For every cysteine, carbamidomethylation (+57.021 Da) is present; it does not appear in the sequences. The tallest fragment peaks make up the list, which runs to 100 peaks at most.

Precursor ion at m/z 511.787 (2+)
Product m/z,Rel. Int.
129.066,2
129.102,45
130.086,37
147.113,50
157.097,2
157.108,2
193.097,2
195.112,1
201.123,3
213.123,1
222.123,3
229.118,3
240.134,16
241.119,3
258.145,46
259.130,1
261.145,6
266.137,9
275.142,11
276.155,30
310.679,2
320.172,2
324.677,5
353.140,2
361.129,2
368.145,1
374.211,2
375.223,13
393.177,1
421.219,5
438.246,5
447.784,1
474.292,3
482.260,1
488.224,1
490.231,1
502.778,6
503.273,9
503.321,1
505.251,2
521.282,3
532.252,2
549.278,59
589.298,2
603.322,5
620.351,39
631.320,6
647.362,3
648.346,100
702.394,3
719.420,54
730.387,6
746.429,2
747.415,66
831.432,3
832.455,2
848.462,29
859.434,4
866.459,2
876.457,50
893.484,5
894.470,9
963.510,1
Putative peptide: RYTQVVEK
How sure: 99%
Not ruled out: none
Mods: none | Matched intensity: 88%
Fragment annotation:
* 147.113 = y1
* 276.155 = y2
* 375.223 = y3
* 474.292 = y4
* 866.459 = y7
* 320.172 = b2
* 421.219 = b3
* 549.278 = b4
* 275.142 = b4^2
* 648.346 = b5
* 324.677 = b5^2
* 747.415 = b6
* 374.211 = b6^2
* 876.457 = b7
* 129.102 = y1-H2O
* 130.086 = y1-NH3
* 258.145 = y2-H2O
* 259.130 = y2-NH3
* 532.252 = b4-NH3
* 266.137 = b4-H2O^2
* 631.320 = b5-NH3
* 730.387 = b6-NH3
* 859.434 = b7-NH3
* 521.282 = a4
* 620.351 = a5
* 719.420 = a6
* 848.462 = a7
* 502.778 = p-H2O^2
* 503.273 = p-NH3^2
* 201.123 = int. VE-CO
* 229.118 = int. VE
* 393.177 = int. YTQ

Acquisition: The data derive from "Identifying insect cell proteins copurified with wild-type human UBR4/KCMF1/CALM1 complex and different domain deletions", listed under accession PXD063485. Species sampled: Trichoplusia ni. The digestion used trypsin. The measurements used Orbitrap Exploris 480 as the mass spectrometer and HCD for fragmentation.